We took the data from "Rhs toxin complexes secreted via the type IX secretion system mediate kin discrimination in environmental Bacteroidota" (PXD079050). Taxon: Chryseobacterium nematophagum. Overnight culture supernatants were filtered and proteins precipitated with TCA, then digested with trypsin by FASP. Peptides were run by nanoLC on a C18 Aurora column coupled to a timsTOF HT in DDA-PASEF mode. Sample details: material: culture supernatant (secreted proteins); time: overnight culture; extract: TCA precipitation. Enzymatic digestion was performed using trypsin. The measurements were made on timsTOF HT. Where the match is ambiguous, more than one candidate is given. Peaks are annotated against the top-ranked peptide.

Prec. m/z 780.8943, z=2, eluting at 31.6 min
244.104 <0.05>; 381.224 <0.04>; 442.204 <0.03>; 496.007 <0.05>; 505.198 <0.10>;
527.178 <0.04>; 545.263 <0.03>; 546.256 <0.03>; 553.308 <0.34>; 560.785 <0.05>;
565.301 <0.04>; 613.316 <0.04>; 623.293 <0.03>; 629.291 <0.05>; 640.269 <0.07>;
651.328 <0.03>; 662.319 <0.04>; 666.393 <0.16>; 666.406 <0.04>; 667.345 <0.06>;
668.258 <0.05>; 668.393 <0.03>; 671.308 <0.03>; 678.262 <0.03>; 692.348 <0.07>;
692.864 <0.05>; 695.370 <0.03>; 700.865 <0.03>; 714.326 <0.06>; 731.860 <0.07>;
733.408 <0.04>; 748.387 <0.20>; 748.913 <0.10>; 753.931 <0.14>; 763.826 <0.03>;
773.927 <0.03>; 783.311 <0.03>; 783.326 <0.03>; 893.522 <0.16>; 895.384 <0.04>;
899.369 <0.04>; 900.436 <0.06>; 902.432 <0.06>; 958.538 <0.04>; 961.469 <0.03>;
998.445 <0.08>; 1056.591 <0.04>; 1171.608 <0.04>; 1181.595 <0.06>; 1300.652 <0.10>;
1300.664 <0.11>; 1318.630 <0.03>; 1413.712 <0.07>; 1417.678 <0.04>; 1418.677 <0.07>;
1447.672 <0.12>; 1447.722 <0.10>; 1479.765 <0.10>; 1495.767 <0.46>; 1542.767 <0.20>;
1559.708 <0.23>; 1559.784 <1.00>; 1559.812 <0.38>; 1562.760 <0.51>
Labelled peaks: 381.224 -> y(3), 553.308 -> y(5), 666.393 -> y(6), 893.522 -> y(8), 1056.591 -> y(9), 1171.608 -> y(10), 1300.652 -> y(11), 1447.672 -> y(12), 505.198 -> b(4), 668.258 -> b(5), 895.384 -> b(7), 640.269 -> a(5)
Plausible peptides:
1. LM(ox)EDYNLITAHPK (almost certain)
Molecular formula: C69H109N17O22S; Calculated mass: 1559.7654 Da; Mass error: +5.5 ppm; Bonds covered: 8 of 12; Source protein: ATP-grasp domain-containing protein (D1632_02835, A0A3M7LH62); Protein's organism: Chryseobacterium nematophagum